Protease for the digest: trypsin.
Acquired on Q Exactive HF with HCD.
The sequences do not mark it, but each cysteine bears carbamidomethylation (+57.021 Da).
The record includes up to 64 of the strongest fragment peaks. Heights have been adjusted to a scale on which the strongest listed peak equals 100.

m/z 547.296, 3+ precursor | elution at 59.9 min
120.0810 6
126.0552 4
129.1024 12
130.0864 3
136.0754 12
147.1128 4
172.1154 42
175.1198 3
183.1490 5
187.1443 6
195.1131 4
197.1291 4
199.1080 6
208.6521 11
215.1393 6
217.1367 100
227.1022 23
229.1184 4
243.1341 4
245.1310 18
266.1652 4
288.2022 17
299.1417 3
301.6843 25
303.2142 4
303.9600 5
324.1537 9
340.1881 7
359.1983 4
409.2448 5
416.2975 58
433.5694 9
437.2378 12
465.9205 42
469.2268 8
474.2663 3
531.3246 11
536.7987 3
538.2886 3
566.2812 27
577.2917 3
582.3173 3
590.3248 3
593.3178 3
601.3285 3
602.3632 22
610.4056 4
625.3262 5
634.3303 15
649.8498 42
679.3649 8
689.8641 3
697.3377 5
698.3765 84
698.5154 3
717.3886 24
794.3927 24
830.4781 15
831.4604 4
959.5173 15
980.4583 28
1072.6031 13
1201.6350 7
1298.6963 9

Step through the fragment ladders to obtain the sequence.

Given a precursor m/z of 547.296 and a charge of 3+, the neutral mass equals 1638.866 Da.

y ladder (C-terminus first), start = water + proton (19.018):
y1 147.1128: +128.0950 = K
y2 303.2142: +156.1014 = R
y3 416.2975: +113.0833 = L/I
y4 531.3246: +115.0271 = D
y5 602.3632: +71.0386 = A
y6 717.3886: +115.0254 = D
y7 830.4781: +113.0895 = L/I
y8 959.5173: +129.0392 = E
y9 1072.6031: +113.0858 = L/I
y10 1201.6350: +129.0319 = E
y11 1298.6963: +97.0613 = P
Between the last y ion and the whole peptide (MH+): 341.18 = a stretch that the mass alone does not identify

Sequence with mass gaps: (341.18 Da)PELELDADLRK. Read L as L or I.

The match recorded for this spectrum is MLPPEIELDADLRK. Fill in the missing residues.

341.18: MLP, 341.177 by calculation
The whole peptide comes to 1638.865 Da, against 1638.866 measured.

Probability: 0.99
Annotated peaks: 129.10 -> y1-H2O, 130.09 -> y1-NH3, 147.11 -> y1, 195.11 -> int(PP), 199.11 -> int(PE-CO), 208.65 -> y3^2, 215.14 -> int(EI-CO), 217.14 -> a2, 227.10 -> int(PE), 229.12 -> int(LD), 243.13 -> int(EI), 245.13 -> b2, 266.17 -> y4^2, 301.68 -> y5^2, 303.21 -> y2, 324.15 -> int(PPE), 340.19 -> int(PEI), 359.20 -> y6^2, 416.30 -> y3, 433.57 -> y11^3, 437.24 -> int(LPPE), 465.92 -> y12^3, 469.23 -> int(PEIE), 531.32 -> y4, 536.80 -> y9^2, 566.28 -> int(PPEIE), 582.32 -> int(PEIEL), 601.33 -> y10^2, 602.36 -> y5, 649.85 -> y11^2, 679.36 -> int(PPEIEL), 689.86 -> y12-NH3^2, 697.34 -> int(PEIELD), 698.38 -> y12^2, 717.39 -> y6, 830.48 -> y7, 959.52 -> y8, 1072.60 -> y9, 1201.64 -> y10, 1298.70 -> y11